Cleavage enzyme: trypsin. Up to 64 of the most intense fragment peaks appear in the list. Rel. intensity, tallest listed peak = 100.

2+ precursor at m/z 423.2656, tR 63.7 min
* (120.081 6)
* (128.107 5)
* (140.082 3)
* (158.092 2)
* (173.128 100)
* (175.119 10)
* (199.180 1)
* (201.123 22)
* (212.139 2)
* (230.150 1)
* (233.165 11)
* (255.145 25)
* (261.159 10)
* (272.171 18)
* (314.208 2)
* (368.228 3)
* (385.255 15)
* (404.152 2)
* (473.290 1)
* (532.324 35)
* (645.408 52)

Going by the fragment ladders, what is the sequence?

A precursor at m/z 423.2656 with charge 2+ means a neutral mass of 844.517 Da.

With water plus a proton (19.018) as the starting point, the y ladder from the C-terminus reads:
y1 175.119: +156.101 = R
y2 272.171: +97.052 = P
y3 385.255: +113.084 = L/I
y4 532.324: +147.069 = F
y5 645.408: +113.084 = L/I
Interval from the last y ion to the full peptide (MH+): 200.12 = possibly L/I + S, or T + V (order not shown)

Start at 1.007 (a proton) and follow the b series from the N-terminus:
b2 201.123: +200.116 = possibly L/I + S, or T + V (order not shown)
b3 314.208: +113.085 = L/I

From these steps alone: (200.116 Da)LFLPR. I and L are not distinguished.

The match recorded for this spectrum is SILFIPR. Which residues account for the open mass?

200.116 = SI (calculated 200.116)
The whole peptide comes to 844.517 Da, against 844.517 measured.

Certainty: 0.99
Peak assignments: {"120.081": "imm. F", "158.092": "y1-NH3", "173.128": "a2", "175.119": "y1", "201.123": "b2", "233.165": "LF-CO internal", "255.145": "y2-NH3", "261.159": "LF internal", "272.171": "y2", "314.208": "b3", "368.228": "y3-NH3", "385.255": "y3", "532.324": "y4", "645.408": "y5"}